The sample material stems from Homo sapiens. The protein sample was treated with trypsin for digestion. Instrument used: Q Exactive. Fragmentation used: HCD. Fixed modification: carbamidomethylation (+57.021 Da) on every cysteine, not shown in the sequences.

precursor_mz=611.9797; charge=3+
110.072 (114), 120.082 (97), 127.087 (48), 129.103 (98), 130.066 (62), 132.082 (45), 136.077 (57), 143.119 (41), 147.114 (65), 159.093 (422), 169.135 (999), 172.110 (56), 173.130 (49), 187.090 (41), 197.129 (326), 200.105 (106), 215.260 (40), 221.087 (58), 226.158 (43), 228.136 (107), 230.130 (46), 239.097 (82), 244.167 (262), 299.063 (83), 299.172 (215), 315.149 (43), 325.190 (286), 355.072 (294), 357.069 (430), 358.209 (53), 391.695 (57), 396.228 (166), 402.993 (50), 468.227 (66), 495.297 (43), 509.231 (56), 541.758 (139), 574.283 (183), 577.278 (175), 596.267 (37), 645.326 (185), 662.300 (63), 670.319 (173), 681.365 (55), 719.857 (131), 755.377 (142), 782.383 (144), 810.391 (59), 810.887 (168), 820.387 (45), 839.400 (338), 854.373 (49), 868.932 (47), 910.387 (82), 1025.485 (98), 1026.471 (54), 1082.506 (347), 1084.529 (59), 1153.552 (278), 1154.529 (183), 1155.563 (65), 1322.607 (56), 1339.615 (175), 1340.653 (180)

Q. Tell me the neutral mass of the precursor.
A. A neutral mass of 1832.917 Da follows from (m/z − 1.00728) × 3.

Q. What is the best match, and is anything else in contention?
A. PVQAVWAGWGHASENPK
Posterior probability: 0.99

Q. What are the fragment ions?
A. 169.135 [a2], 159.093 [imm. W], 1082.506 [y10], 839.400 [y8], 197.129 [b2], 325.190 [b3], 1153.552 [y11], 244.167 [y2], 299.172 [internal VQA], 645.326 [y6], 574.283 [y5], 1339.615 [y12], 577.278 [y11²⁺], 670.319 [y12²⁺], 810.887 [y15-NH3²⁺], 396.228 [b4], 782.383 [y7], 755.377 [y14²⁺], 541.758 [y10²⁺], 719.857 [y13²⁺], 110.072 [imm. H], 228.136 [internal VQ], 200.105 [internal QA], 129.103 [y1-H2O], 1025.485 [y9], 147.114 [y1], 810.391 [y15-H2O²⁺], 391.695 [y7²⁺], 172.110 [internal QA-CO], 1322.607 [y12-NH3], 358.209 [y3], 868.932 [y16²⁺], 315.149 [internal WAG], 226.158 [y2-H2O], 495.297 [b5]

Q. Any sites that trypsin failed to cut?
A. No missed sites.

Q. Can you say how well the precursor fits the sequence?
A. Calc. m/z 611.9725, error +11.7 ppm.

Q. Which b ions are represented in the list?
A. b2, b3, b4 and b5.